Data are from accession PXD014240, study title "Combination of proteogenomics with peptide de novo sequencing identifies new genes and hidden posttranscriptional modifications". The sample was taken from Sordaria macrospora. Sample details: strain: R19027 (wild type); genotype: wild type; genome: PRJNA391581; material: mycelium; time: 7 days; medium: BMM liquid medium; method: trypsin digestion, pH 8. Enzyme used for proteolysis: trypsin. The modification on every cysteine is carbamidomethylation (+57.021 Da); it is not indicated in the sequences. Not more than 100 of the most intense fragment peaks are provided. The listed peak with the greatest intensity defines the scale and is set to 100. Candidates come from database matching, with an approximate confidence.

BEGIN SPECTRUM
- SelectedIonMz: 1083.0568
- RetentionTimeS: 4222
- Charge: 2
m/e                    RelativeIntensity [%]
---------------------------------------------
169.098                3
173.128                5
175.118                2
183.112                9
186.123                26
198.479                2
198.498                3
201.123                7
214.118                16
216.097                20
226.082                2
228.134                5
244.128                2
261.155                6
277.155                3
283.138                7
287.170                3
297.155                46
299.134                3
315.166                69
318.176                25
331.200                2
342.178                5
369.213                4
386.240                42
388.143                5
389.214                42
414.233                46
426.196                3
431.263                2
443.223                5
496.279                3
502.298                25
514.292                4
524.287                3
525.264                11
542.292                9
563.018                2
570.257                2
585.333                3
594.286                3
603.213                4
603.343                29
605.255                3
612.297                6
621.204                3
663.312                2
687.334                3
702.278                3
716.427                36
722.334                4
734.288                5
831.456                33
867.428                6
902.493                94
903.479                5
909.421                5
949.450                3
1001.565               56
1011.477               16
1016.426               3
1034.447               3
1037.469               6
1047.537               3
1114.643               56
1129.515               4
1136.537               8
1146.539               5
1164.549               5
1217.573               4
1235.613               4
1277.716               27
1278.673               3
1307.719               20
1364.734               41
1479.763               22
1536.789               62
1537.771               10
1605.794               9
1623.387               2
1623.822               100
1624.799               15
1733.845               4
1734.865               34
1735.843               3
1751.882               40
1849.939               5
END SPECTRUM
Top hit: VTNVQSGDSYLVADLTLAGNK [0.99]
PTMs: none; Elemental formula: C93H153N25O34; Intensity explained: 85%; Cleavages seen: 18 of 20; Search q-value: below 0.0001; Protein: alpha-glucosidase (SMACR_08660, A0A8S8ZKC9); Species: Sordaria macrospora; Residues whose order the peaks leave open: V1-T2, N20-K21
Labelled peaks:
y(2)+	261.16
y(3)+	318.18
y(4)+	389.21
y(5)+	502.30
y(6)+	603.34
y(7)+	716.43
y(8)+	831.46
y(9)+	902.49
y(10)+	1001.57
y(11)+	1114.64
y(12)+	1277.72
y(13)+	1364.73
y(14)+	1479.76
y(15)+	1536.79
y(16)+	1623.82
y(17)+	1751.88
b(2)+	201.12
b(3)+	315.17
b(4)+	414.23
b(5)+	542.29
b(11)+	1164.55
y(2)-NH3+	244.13
y(6)-H2O+	585.33
y(16)-H2O+	1605.79
y(17)-NH3+	1734.87
y(17)-H2O++	867.43
b(2)-H2O+	183.11
b(3)-H2O+	297.16
b(5)-H2O+	524.29
b(5)-NH3+	525.26
b(6)-NH3+	612.30
b(10)-NH3+	1034.45
b(11)-H2O+	1146.54
a(2)+	173.13
a(3)+	287.17
a(4)+	386.24
internal-NV-CO	186.12
internal-NV	214.12
internal-TN	216.10
internal-VQ	228.13
internal-YL	277.16
internal-NVQ	342.18
internal-QSGD	388.14
internal-TNVQ	443.22